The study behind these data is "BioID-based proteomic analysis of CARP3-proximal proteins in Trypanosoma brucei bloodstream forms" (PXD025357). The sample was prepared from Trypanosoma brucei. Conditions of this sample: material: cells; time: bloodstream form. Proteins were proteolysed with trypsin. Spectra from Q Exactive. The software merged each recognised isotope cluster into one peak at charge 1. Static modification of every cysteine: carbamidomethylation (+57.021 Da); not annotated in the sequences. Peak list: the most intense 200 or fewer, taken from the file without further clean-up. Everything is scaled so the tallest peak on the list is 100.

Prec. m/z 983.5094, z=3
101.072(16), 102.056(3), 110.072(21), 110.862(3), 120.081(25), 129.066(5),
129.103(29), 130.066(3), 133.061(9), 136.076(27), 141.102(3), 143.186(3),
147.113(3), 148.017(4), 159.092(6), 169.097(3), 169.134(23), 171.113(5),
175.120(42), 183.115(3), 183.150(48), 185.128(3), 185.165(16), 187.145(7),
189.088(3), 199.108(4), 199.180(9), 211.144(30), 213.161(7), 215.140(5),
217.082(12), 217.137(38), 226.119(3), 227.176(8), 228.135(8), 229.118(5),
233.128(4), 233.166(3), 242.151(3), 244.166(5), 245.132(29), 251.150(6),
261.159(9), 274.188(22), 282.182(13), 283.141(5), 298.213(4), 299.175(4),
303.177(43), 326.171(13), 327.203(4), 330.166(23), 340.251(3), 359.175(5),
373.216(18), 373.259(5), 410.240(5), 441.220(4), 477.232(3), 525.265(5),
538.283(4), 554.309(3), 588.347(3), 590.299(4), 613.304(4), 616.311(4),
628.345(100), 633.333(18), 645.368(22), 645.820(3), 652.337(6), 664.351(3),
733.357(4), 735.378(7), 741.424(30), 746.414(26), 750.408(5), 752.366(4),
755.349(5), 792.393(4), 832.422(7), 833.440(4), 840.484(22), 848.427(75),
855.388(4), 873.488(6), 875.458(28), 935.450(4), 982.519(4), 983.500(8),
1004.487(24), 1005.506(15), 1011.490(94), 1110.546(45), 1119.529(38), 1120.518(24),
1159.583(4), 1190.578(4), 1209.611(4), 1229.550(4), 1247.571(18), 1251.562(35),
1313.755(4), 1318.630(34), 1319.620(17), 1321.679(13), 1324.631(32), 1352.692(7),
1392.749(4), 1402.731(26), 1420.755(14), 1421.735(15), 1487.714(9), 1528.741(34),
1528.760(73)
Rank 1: LMLNVGNILHESVPIAQDEETGNTVVR
ID confidence: high, 98%
Molecular formula: C126H210N36O43S
Error: -0.3 ppm
Matched intensity: 38%
Residues whose order the peaks leave open: L1-M2, L3-G6, N7-S12, P14-I15, N23-T24
Explained peaks: immonium Q (101.072), immonium E (102.056), immonium H (110.072), y(1) (175.120), a(2) (217.137), b(2) (245.132), y(2) (274.188), internal PIA (282.182), internal LNV (327.203), internal MLN (359.175), y(3) (373.259), internal PIAQ (410.240), internal PIAQD (525.265), b(5)-NH3 (554.309), y(5) (588.347), b(6) (628.345), y(6) (645.368), b(12)-H2O++ (652.337), y(7) (746.414), b(14)-H2O++ (750.408), y(8) (875.458), y(9) (1004.487), y(10) (1119.529), y(11) (1247.571), y(12) (1318.630), b(12) (1321.679), y(25)++ (1352.692), b(13)-H2O (1402.731), b(13) (1420.755), y(14) (1528.760)